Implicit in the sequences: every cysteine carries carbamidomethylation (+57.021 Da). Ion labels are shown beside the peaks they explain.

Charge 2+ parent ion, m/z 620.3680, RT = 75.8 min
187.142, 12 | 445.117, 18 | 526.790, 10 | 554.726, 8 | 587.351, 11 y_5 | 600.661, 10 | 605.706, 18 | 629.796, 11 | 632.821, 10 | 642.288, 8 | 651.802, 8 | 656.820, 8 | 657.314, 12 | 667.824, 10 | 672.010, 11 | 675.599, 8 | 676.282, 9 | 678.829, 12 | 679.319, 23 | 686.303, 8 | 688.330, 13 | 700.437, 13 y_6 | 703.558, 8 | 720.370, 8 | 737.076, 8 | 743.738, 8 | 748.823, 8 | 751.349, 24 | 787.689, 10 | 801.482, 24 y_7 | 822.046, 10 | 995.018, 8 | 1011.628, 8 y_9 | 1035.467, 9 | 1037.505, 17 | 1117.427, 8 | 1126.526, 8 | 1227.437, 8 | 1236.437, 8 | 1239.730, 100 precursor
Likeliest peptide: IDPLTIIEAVR
Reliability: 0.90
PTMs: none | Chemical formula: C56H98N14O17 | Calculated monoisotopic mass: 1238.7234 Da | Precursor error: -1.6 ppm | Matched intensity: 29% | Backbone bonds with an ion: 4 of 10

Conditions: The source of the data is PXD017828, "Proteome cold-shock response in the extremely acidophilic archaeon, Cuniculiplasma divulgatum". In terms of species, the sample is from Cuniculiplasma divulgatum. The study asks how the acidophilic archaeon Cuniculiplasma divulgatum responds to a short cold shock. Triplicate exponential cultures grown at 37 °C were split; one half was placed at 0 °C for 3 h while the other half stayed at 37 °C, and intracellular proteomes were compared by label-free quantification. The sample: strain: S5 (JCM 30642T); material: cells; medium: modified DSMZ medium 88. The sample was digested using trypsin.